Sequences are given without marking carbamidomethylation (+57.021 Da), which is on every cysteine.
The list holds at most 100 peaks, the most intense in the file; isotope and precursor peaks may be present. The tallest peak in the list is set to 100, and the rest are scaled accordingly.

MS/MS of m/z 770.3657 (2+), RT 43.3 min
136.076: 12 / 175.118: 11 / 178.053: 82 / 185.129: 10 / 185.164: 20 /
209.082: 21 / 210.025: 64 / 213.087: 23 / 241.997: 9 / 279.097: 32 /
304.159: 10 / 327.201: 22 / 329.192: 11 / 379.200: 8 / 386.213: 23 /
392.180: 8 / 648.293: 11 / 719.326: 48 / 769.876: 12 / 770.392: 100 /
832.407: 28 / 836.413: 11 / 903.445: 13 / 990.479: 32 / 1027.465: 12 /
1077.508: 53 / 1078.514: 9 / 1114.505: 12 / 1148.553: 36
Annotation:
175.118	y1+
304.159	y2+
648.293	y5+
719.326	y6+
832.407	y7+
903.445	y8+
990.479	y9+
1077.508	y10+
1148.553	y11+
279.097	b2+
392.180	b3+
185.129	int IA
136.076	imm. Y
1078.514	y10+ isotope
Candidate peptides:
#1 YDIASSAIAQTDER (99%)
Elemental formula: C64H102N18O26 | Matched intensity: 42% | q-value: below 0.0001 | Protein match: ABC transporter substrate-binding protein (RAM_46495, A0A9R0P7P3) | Species: Amycolatopsis mediterranei

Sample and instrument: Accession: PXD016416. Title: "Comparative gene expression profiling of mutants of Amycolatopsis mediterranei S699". Sample organism: Amycolatopsis mediterranei S699. Enzyme used for proteolysis: trypsin. Acquisition instrument: Q Exactive.